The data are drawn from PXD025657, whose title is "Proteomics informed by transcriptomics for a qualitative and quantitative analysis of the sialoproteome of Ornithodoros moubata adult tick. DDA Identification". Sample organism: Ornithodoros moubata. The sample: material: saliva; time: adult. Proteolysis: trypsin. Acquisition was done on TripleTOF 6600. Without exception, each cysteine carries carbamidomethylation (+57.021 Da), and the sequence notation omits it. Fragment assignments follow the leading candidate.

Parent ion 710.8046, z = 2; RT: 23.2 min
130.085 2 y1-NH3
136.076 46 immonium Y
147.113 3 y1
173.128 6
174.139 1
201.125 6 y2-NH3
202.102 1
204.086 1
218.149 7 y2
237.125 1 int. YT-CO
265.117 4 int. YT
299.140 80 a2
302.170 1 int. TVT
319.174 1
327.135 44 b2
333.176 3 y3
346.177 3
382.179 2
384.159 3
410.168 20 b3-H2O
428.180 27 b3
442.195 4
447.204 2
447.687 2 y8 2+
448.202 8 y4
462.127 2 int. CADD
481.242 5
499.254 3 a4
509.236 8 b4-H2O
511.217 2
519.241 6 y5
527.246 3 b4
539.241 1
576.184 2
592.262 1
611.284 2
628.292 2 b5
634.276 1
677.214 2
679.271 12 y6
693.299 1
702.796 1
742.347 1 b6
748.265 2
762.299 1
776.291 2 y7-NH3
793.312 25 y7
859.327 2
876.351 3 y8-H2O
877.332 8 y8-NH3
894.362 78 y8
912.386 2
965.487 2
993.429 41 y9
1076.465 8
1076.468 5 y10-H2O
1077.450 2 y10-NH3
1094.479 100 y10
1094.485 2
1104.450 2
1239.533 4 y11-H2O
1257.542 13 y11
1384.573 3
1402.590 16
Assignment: YYTVTNCADDAK (prob. 99%)
Modified residues: only the fixed ones | Formula: C60H89N15O23S | Matched intensity: 87% | Backbone bonds with an ion: 11 of 11 | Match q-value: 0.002 | From protein: Phospholipase A2 (M9W8K4) | Position in protein: 141-152 | Protein's organism: Ornithodoros moubata | Precursor neutral mass: 1419.595 Da | Order taken from the database: none